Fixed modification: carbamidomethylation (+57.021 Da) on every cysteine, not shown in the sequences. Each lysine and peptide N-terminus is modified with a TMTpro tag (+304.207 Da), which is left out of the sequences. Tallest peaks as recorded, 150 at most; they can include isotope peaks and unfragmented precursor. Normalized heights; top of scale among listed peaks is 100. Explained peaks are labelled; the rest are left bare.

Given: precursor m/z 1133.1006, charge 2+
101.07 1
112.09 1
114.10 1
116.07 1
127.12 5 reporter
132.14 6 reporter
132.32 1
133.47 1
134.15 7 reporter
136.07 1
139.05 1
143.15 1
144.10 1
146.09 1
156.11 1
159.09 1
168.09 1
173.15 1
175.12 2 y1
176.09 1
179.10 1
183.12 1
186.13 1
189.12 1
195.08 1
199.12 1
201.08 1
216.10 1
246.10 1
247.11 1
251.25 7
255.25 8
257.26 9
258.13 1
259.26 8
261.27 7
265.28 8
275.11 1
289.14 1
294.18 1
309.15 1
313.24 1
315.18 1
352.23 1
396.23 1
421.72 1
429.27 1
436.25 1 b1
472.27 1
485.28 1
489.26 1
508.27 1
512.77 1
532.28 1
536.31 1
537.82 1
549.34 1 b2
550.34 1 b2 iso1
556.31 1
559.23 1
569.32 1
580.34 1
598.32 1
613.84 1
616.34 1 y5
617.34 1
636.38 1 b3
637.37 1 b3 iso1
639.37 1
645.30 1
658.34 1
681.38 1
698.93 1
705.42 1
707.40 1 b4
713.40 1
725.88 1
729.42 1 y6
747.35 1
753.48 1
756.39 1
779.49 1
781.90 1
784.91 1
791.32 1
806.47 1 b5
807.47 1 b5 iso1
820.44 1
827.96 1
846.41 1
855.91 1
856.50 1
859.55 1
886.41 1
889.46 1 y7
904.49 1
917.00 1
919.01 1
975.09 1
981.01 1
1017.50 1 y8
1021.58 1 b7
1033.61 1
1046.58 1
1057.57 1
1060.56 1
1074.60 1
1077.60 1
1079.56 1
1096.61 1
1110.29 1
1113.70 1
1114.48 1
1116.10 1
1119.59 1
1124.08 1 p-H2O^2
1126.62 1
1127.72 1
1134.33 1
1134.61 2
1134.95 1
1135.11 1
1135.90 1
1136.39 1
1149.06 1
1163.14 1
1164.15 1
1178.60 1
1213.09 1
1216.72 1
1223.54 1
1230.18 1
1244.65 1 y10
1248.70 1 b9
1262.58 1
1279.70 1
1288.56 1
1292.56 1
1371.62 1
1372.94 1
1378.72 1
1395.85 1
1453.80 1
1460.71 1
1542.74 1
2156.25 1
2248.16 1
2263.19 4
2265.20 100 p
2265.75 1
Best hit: MLSAVSQQVQCIQEALR
Confidence: 60%
Also possible: none of these 40%
Neutral mass: 2264.187 Da

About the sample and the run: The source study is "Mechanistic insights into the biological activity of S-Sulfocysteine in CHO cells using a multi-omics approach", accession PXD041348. The biological material was derived from Cricetulus griseus. Recorded for this sample: run type: fraction series; strain: CHO-K1 GS; material: cells; extract: tryptic peptides, high pH reversed-phase fraction; fraction: fraction 4. The proteins were cleaved with trypsin. The instrument in this experiment was timsTOF Pro.